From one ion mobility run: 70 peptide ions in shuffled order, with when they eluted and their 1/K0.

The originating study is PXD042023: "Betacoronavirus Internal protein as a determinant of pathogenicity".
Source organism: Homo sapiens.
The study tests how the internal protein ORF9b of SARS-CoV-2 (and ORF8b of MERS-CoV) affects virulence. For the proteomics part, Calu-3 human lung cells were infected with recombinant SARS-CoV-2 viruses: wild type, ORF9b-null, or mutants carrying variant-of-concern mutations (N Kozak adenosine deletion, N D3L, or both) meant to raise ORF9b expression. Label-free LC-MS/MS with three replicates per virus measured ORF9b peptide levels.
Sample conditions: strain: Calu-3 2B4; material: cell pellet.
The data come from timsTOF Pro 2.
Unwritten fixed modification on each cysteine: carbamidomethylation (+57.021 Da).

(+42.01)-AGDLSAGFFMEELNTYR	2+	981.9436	56.1	1.237
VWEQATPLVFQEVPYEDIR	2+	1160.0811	49.7	1.253
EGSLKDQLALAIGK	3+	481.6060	36.7	0.773
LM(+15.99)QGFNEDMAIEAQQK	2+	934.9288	32.4	1.105
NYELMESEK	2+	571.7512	22.1	0.869
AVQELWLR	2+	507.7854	35.5	0.844
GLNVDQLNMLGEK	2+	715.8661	40.2	0.985
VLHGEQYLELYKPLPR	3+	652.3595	35.6	0.929
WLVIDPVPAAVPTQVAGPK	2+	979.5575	49.1	1.158
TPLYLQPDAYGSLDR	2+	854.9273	40.5	1.073
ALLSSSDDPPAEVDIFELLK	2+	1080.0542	54.9	1.222
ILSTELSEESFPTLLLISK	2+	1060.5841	53.3	1.244
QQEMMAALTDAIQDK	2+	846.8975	43.0	1.078
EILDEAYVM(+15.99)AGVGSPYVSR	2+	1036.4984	41.8	1.178
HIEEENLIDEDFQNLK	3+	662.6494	40.0	0.920
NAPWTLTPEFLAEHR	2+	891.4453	43.4	1.102
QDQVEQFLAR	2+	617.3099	33.0	0.891
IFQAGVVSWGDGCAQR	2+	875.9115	38.4	1.068
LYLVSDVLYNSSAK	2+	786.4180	43.6	1.060
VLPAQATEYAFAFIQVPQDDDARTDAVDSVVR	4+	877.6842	51.3	1.072
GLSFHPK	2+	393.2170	13.1	0.763
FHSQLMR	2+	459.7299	13.4	0.806
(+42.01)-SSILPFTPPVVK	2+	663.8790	52.4	0.947
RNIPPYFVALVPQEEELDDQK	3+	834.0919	44.9	0.942
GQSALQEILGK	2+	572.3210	37.9	0.868
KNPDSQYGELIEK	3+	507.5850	22.1	0.741
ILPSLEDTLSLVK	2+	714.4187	49.1	1.000
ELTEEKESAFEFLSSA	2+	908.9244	45.1	1.128
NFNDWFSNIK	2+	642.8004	44.3	0.934
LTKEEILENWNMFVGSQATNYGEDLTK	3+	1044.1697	49.2	1.075
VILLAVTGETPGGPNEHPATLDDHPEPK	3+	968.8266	36.9	1.060
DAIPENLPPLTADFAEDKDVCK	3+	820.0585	43.9	0.929
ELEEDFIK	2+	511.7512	32.2	0.855
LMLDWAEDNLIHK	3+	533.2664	43.9	0.810
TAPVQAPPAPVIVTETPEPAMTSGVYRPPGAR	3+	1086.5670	42.0	1.054
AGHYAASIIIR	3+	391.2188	23.7	0.758
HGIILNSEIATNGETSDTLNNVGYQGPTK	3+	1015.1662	38.0	1.050
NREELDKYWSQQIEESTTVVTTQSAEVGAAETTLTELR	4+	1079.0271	50.3	0.971
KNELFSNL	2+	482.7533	34.5	0.810
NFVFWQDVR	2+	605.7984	43.3	0.901
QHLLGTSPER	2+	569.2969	13.5	0.860
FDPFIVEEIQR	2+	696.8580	45.4	0.962
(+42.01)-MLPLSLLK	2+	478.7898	56.5	0.839
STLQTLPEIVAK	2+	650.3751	38.1	0.950
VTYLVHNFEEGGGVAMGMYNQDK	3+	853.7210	40.1	1.095
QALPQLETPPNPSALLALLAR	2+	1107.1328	56.3	1.260
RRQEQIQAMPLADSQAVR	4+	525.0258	23.8	0.769
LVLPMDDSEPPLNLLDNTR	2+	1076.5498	51.3	1.198
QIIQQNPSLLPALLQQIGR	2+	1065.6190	52.3	1.225
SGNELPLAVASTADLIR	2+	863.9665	47.0	1.074
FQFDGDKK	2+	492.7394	13.6	0.806
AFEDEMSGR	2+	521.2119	19.9	0.824
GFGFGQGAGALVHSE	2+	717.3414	38.2	0.998
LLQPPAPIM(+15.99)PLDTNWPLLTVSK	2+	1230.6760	53.6	1.336
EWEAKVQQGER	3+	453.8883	25.9	0.769
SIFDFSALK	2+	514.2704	45.5	0.830
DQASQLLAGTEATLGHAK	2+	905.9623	38.7	1.202
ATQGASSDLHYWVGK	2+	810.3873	28.0	1.069
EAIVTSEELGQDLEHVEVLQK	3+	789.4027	44.2	1.017
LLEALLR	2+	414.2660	36.3	0.779
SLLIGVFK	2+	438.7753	41.9	0.790
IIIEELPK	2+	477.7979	12.3	0.830
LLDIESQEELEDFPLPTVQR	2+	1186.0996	50.4	1.255
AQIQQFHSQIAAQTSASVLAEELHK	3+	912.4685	38.1	1.142
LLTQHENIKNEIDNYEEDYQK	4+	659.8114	32.1	0.869
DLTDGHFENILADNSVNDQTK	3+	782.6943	41.0	0.906
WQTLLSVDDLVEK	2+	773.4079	47.4	1.022
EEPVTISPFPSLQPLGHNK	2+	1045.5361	47.9	1.263
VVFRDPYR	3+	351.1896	21.2	0.706
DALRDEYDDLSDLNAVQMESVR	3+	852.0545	44.7	1.034